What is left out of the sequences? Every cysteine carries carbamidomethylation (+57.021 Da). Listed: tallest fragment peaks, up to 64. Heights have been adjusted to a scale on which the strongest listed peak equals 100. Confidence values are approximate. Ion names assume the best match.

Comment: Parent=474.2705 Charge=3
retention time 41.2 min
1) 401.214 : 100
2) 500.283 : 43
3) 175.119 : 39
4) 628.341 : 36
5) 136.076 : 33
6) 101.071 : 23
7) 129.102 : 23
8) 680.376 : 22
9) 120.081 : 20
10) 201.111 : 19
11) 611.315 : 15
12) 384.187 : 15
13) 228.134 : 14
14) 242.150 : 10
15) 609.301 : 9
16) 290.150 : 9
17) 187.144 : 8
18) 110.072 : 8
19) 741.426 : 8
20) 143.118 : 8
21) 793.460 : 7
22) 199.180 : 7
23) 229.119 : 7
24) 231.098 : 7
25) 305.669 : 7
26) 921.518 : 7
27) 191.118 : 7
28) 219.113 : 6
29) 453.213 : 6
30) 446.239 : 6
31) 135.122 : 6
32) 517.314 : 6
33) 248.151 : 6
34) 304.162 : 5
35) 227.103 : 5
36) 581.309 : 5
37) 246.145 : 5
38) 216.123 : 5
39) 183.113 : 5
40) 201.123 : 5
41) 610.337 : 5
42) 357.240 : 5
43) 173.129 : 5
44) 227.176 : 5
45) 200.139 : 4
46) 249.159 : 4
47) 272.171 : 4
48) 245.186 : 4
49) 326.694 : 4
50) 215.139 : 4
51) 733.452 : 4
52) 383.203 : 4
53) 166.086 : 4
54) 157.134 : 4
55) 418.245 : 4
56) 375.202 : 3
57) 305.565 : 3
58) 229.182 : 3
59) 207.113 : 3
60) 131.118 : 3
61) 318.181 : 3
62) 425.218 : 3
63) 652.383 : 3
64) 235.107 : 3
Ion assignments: y1 +R 175.119 | y2 +E 304.162 | y3 +P 401.214 | y3^2 201.111 | y4 +V 500.283 | y5 +Q 628.341 | y6 +L 741.426 | b5 517.314 | b6 +Y 680.376 | b7 +L 793.460 | b8 +Q 921.518 | y3-H2O 383.203 | y3-NH3 384.187 | y5-H2O 610.337 | y5-NH3 611.315 | y5-H2O^2 305.669 | a6 652.383 | internal AF-CO 191.118 | internal KA 200.139 | internal AY-CO 207.113 | internal AF 219.113 | internal PE 227.103 | internal QV 228.134 | internal AY 235.107 | internal LQ 242.150 | internal AFA 290.150 | internal KAFA 418.245 | internal AFAY 453.213 | imm(Q) 101.071 | imm(F) 120.081 | imm(Y) 136.076
Suggested sequence: VKAFAYLQVPER (confident)
Mods: none; Error: +1.6 ppm; Protein match: Basement membrane-specific heparan sulfate proteoglycan core protein (Hspg2, Q05793); Location: 2971-2982; Species: Mus musculus; Observed mass: 1419.790 Da

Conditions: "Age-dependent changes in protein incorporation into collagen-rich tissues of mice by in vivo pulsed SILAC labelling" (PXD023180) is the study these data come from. Sampled organism(s): Mus musculus. Sample details: treatment: pulsed SILAC heavy lysine diet. The proteins underwent trypsin digestion. Fragmentation = HCD.